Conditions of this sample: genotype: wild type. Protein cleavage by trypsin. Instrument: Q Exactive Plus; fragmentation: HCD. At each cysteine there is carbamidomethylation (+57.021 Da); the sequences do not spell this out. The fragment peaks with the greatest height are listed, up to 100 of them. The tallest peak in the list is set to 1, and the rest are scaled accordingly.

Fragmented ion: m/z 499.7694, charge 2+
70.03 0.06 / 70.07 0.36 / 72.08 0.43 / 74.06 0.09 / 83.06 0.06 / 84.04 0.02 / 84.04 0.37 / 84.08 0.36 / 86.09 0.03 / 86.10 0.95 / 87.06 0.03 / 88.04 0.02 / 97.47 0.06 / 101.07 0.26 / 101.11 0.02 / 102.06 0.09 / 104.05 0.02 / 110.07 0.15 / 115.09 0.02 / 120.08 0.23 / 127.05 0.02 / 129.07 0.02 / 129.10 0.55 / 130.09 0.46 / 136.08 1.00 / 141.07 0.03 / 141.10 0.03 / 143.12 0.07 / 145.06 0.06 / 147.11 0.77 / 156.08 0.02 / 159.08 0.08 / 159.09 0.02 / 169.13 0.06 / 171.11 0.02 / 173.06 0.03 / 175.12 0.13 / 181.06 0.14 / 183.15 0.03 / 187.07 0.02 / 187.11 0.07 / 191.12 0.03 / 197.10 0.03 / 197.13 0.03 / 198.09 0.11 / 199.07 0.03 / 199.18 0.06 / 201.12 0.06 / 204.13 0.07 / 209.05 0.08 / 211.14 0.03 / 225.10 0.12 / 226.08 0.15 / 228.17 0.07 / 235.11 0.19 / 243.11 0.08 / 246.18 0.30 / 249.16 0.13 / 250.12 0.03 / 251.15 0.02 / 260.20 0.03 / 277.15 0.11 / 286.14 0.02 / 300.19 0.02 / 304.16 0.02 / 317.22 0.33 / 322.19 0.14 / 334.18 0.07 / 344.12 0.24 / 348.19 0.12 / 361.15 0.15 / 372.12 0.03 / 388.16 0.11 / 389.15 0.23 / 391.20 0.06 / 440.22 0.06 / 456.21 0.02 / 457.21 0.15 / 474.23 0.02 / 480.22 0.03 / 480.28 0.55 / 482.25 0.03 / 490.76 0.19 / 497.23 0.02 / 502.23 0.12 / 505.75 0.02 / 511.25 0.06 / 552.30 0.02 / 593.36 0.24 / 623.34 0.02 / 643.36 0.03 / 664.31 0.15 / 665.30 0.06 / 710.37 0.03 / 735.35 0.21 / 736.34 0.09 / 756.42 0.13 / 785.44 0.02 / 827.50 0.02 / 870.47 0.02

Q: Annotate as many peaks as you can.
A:
y1	147.11
y2	246.18
y3	317.22
y4	480.28
y5	593.36
y6	756.42
y7	870.47
b2	243.11
y1-H2O	129.10
y1-NH3	130.09
y2-H2O	228.17
y3-NH3	300.19
b2-H2O	225.10
b2-NH3	226.08
b3-H2O	388.16
b3-NH3	389.15
b5-H2O	664.31
b6-H2O	735.35
a1	101.07
precursor-H2O++	490.76
AV-CO internal	143.12
AV internal	171.11
YA internal	235.11
YL-CO internal	249.16
YL internal	277.15
YAV internal	334.18
LYA internal	348.19
NYL internal	391.20
YLY internal	440.22
YLYA internal	511.25
immonium V	72.08
immonium Q-NH3	84.04
immonium K-NH3	84.08
immonium L/I	86.10
immonium N	87.06
immonium K	101.11
immonium Y	136.08

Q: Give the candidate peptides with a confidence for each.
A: QNYLYAVK [0.99]